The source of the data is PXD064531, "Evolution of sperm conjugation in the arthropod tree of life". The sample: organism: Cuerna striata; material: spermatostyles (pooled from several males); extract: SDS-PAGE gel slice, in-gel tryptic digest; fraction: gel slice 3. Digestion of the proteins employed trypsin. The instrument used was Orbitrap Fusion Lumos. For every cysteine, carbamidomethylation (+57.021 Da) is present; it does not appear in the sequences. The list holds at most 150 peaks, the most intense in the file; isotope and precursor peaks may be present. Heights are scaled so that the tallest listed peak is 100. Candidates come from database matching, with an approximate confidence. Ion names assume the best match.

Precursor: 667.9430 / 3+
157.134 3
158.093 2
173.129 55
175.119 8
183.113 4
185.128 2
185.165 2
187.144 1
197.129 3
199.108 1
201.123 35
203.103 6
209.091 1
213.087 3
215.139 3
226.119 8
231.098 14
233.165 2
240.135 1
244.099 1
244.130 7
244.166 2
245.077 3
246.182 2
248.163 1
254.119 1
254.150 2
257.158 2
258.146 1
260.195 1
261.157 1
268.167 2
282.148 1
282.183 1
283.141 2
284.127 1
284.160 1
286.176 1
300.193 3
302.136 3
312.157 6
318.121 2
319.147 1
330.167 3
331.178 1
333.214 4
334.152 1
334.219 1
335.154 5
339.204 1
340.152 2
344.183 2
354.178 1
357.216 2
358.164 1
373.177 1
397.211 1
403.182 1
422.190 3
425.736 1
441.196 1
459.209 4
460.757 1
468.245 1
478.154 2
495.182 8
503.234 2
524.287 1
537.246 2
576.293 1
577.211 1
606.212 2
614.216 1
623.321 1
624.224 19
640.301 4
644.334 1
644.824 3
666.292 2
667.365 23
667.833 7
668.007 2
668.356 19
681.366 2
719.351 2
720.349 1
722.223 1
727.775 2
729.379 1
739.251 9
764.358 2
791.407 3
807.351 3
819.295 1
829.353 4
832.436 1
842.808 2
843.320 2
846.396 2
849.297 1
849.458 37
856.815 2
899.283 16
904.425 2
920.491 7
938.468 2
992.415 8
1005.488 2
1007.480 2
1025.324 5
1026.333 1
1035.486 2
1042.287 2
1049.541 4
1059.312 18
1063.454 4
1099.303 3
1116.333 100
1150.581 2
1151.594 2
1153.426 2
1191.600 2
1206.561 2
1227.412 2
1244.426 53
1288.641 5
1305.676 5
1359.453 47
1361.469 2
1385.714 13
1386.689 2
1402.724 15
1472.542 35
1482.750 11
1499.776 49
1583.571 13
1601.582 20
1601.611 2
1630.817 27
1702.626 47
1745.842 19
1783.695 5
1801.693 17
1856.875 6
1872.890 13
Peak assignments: y1 +R = 175.119, y2 +C = 335.154, y3 +C = 495.182, y4 +E = 624.224, y5 +D = 739.251, y6 +C = 899.283, y7 +C = 1059.312, y8 +G = 1116.333, y9 +K = 1244.426, y10 +D = 1359.453, y11 +L = 1472.542, y12 +E = 1601.582, y13 +T = 1702.626, y14 +V = 1801.693, b2 +SL = 201.123, b3 +V = 300.193, y1-17 = 158.093, y2-17 = 318.121, y3-17 = 478.154, y4-18 = 606.212, y5-17 = 722.223, y7-17 = 1042.287, y8-17 = 1099.303, y9-17 = 1227.412, y11-18^2+ = 727.775, y12-18 = 1583.571, y13-18^2+ = 842.808, y14-18 = 1783.695, b2-18 = 183.113, b3-18 = 282.183, a2 = 173.129, int. TE-28 = 203.103, int. TE-18 = 213.087, int. TE = 231.098, int. DK = 244.130, int. DE = 245.077, int. VTE-18 = 312.157, int. VTE = 330.167, int. ELD-18 = 340.152, int. TEL = 344.183, int. LDK = 357.216, int. ELD = 358.164, int. TELD = 459.209
Peptide matches:
1. SLVTELDKGCCDECCR [99%]
Modifications: only the fixed ones
Chemical formula: C76H128N24O31S4
Calculated monoisotopic mass: 2000.8060 Da
Precursor error: +0.6 ppm
Bond coverage: 14 of 15
Precursor neutral mass: 2000.807 Da